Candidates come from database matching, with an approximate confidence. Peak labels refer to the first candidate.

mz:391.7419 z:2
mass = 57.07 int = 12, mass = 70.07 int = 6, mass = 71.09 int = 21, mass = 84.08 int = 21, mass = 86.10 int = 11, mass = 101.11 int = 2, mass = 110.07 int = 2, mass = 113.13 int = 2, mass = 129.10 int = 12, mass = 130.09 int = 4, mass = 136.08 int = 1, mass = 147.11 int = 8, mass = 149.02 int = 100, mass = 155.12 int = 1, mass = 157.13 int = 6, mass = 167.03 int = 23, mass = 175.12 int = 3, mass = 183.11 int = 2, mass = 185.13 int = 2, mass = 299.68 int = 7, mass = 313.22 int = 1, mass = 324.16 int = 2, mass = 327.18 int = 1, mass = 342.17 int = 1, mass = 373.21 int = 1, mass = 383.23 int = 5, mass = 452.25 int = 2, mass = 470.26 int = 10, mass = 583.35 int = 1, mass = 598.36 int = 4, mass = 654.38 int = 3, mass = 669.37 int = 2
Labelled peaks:
| m/z | ion |
|---|---|
| 84.08 | immonium K-NH3 |
| 129.10 | y1-H2O |
| 86.10 | immonium L/I |
| 470.26 | y4 |
| 147.11 | y1 |
| 70.07 | immonium P |
| 383.23 | p-NH3 2+ |
| 130.09 | y1-NH3 |
| 654.38 | y6 |
| 324.16 | int PPE |
| 183.11 | b2-NH3 |
| 101.11 | a1 |
| 452.25 | y4-H2O |
| 583.35 | y5 |
| 373.21 | y3 |
| 313.22 | b3 |
Match: KALPPEK
Reliability: 0.99
Mods: none
Chemical formula: C36H63N9O10
Mass error: -0.7 ppm
Share of listed intensity explained: 33%
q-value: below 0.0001

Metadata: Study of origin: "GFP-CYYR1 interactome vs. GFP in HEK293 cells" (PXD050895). Source organism: Homo sapiens. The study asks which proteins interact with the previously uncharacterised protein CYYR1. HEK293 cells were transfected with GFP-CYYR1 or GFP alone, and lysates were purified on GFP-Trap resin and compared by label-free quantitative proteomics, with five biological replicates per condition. Sample conditions: strain: HEK293; material: cell lysate; extract: GFP-Trap affinity pull-down. The proteins were cleaved with trypsin. The measurements used Q Exactive HF-X as the mass spectrometer and HCD for fragmentation.